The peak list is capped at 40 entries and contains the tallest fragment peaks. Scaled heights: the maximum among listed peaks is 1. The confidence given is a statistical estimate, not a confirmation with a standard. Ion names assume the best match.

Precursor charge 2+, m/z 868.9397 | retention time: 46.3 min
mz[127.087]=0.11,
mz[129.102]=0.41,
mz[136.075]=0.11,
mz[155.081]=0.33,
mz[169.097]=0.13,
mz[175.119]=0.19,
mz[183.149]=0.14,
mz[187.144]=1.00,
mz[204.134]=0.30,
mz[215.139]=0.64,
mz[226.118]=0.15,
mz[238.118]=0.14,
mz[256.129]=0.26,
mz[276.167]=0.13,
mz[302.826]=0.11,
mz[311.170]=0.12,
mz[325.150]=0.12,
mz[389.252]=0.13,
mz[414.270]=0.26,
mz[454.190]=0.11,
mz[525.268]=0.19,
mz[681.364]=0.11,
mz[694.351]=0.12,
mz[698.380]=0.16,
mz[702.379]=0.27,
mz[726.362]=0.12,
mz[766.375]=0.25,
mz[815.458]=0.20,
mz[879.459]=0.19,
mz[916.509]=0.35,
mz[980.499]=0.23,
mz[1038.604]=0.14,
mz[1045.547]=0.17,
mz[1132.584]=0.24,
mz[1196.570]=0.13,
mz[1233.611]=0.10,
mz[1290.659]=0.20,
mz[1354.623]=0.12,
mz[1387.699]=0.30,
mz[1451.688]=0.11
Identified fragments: y_1 at 175.119, a_2 at 187.144, b_2 at 215.139, int APG at 226.118, int PGT-H2O at 238.118, int PGT at 256.129, y_2 at 276.167, y_3 at 389.252, y_13-CH4SO²⁺ at 694.351, y_6-CH4SO at 702.379, y_13²⁺ at 726.362, y_6 at 766.375, y_7-CH4SO at 815.458, y_7 at 879.459, y_8-CH4SO at 916.509, y_8 at 980.499, y_9-CH4SO at 1045.547, y_10-CH4SO at 1132.584, y_10 at 1196.570, y_12-CH4SO at 1290.659, y_13-CH4SO at 1387.699, y_13 at 1451.688
Possible identities:
1. TLAPGTSETLTM(+15.99)EITR (confidence 0.99)
Modifications: oxidation on M12
Formula: C72H125N19O28S
Calculated mass: 1735.8662 Da
Bonds covered: 9 of 15
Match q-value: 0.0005
Observed mass: 1735.865 Da
Residues the ladder does not order: T1-L2, P4-T6, S7-E8, T11-E13

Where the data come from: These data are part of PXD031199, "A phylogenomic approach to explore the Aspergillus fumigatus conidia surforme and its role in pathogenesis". Recorded for this sample: material: conidial surface peptides (trypsin shaving); medium: potato dextrose agar. Digestion enzyme: trypsin. The instrument was Q Exactive HF.